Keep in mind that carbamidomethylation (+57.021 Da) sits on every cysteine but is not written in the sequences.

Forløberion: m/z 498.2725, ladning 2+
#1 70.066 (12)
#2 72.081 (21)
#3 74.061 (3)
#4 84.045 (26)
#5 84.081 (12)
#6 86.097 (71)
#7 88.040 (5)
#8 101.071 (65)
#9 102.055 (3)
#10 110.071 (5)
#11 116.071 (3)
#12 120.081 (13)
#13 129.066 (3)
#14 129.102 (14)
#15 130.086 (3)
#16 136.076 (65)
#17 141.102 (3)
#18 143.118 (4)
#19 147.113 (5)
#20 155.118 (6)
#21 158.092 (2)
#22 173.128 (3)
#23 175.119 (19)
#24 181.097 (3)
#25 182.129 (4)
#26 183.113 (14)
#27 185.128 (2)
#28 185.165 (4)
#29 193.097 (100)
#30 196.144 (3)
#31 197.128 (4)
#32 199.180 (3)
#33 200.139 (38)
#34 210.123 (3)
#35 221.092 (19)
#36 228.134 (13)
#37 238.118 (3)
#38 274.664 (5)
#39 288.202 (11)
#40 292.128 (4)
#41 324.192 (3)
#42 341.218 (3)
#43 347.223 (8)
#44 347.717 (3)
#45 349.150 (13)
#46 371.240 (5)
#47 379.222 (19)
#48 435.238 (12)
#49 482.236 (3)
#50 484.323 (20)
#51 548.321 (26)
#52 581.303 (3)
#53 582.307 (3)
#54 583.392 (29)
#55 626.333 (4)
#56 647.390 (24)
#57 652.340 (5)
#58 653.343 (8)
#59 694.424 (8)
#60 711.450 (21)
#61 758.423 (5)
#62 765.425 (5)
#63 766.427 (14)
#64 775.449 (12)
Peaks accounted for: y1 at 175.119; y2 at 288.202; y3 at 435.238; y4 at 548.321; y4++ at 274.664; y5 at 647.390; y6 at 775.449; b2 at 221.092; b3 at 349.150; y1-NH3 at 158.092; y3-CH4SO at 371.240; y4-CH4SO at 484.323; y5-CH4SO at 583.392; y6-CH4SO at 711.450; y6-NH3 at 758.423; a2 at 193.097; internal QV-CO at 200.139; internal QV at 228.134; internal YQ at 292.128; internal QVL at 341.218; immonium V at 72.081; immonium Q-NH3 at 84.045; immonium L/I at 86.097; immonium Q at 101.071; immonium Y at 136.076
Plausible peptides:
1. GYQVLM[+15.9949]IR (0.99)
Monoisotopic mass: 994.5270 Da; Share of listed intensity explained: 73%; Bond coverage: 6 of 7; Residues the ladder does not order: G1-Y2

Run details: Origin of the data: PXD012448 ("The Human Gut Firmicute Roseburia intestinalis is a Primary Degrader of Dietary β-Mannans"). The sample was obtained from Roseburia intestinalis L1-82. Experimental condition: strain: L1-82; genome: PRJNA30005; medium: YCFA with 0.5% glucose; time: mid-exponential phase. The peptides result from digestion with trypsin. Tandem mass spectra were obtained on Q Exactive by means of HCD fragmentation.